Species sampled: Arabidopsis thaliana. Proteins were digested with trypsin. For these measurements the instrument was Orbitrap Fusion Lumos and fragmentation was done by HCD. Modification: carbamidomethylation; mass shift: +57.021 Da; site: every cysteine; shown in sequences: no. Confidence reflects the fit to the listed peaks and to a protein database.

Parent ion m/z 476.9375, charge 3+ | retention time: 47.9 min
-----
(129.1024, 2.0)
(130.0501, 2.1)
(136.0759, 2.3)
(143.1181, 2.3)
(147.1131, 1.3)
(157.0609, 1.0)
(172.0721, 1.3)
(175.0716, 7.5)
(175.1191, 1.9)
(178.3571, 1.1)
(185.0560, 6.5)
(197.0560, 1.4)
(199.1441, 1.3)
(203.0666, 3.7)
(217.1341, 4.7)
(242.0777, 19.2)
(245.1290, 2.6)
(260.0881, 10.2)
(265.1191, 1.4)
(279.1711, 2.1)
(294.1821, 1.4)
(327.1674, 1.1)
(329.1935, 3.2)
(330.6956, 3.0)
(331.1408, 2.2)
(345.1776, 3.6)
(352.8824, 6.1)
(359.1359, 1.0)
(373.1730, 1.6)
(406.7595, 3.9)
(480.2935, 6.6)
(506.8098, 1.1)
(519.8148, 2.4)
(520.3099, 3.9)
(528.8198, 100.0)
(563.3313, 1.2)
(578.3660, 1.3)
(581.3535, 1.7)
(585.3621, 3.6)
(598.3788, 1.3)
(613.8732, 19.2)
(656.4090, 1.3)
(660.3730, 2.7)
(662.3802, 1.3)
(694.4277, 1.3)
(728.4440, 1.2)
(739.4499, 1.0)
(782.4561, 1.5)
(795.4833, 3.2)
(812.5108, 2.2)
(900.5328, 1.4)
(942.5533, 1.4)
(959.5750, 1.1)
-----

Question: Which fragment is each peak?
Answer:
175.1191,y1
329.1935,y3
598.3788,y5
812.5108,y7
406.7595,y7++
959.5750,y8
480.2935,y8++
528.8198,y9++
585.3621,y10++
613.8732,y11++
203.0666,b2
260.0881,b3
373.1730,b4
581.3535,y5-NH3
795.4833,y7-NH3
942.5533,y8-NH3
519.8148,y9-H2O++
520.3099,y9-NH3++
185.0560,b2-H2O
242.0777,b3-H2O
175.0716,a2
345.1776,a4
217.1341,int(PF-CO)
245.1290,int(PF)
728.4440,int(PFTIIR)

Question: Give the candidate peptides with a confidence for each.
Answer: DSGLPFTIIRPGR (confidence 0.99)

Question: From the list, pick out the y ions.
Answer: y1, y3, y5, y7, y8, y9, y10 and y11.